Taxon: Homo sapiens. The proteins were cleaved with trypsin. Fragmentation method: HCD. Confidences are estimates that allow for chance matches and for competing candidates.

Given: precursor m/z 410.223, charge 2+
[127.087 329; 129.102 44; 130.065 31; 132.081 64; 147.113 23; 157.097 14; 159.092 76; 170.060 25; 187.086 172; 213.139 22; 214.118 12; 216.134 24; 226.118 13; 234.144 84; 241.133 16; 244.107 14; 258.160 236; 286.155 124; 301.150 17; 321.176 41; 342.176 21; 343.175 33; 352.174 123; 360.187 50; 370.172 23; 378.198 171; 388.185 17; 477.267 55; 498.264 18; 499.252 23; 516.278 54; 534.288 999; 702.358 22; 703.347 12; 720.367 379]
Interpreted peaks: 129.10 [y1-H2O]; 147.11 [y1]; 157.10 [GV internal]; 159.09 [imm(W)]; 214.12 [GVG internal]; 216.13 [y2-H2O]; 234.14 [y2]; 244.11 [WG internal]; 258.16 [a2]; 286.16 [b2]; 301.15 [GVGS internal]; 321.18 [y3]; 343.18 [b3]; 352.17 [y7-NH3++]; 360.19 [y4-H2O]; 378.20 [y4]; 477.27 [y5]; 516.28 [y6-H2O]; 534.29 [y6]; 702.36 [y7-H2O]; 703.35 [y7-NH3]; 720.37 [y7]
Proposed peptide: VWGVGSSK (confidence 0.99)
PTMs: none
Formula: C37H58N10O11
Calculated mass: 818.4287 Da
Intensity explained: 77%
Cleavages seen: 7 of 7